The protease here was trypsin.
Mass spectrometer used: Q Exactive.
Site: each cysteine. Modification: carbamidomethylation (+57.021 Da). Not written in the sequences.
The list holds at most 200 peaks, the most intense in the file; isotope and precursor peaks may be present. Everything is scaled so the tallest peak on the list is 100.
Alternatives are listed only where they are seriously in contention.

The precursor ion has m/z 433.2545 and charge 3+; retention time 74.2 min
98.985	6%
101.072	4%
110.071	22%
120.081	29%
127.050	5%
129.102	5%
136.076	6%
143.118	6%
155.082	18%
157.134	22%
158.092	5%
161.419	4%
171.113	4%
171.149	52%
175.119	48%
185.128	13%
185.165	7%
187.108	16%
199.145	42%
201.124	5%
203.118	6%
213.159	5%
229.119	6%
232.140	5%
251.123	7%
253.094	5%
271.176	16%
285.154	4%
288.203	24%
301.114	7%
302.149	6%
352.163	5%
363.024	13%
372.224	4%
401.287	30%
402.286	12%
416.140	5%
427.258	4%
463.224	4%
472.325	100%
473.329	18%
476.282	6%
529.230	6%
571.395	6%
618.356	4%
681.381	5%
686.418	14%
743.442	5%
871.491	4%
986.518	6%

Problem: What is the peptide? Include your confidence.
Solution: VVLDGQDVAILR, 99%

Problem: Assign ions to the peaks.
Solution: 175.119 y1, 288.203 y2, 401.287 y3, 472.325 y4, 571.395 y5, 686.418 y6, 871.491 y8, 986.518 y9, 199.145 b2, 427.258 b4, 158.092 y1-NH3, 271.176 y2-NH3, 171.149 a2, 143.118 int. VA-CO, 157.134 int. AI-CO, 171.113 int. VA, 185.128 int. AI, 185.165 int. VL-CO, 201.124 int. LD-CO, 213.159 int. VL, 229.119 int. LD, 301.114 int. DGQ, 416.140 int. DGQD, 101.072 immonium Q, 402.286 y3 M+1, 473.329 y4 M+1

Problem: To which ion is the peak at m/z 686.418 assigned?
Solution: At m/z 686.418 the ion is y6, which denotes the last 6 residues (DVAILR), charge 1+.

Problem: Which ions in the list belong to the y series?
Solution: y1, y2, y3, y4, y5, y6, y8 and y9.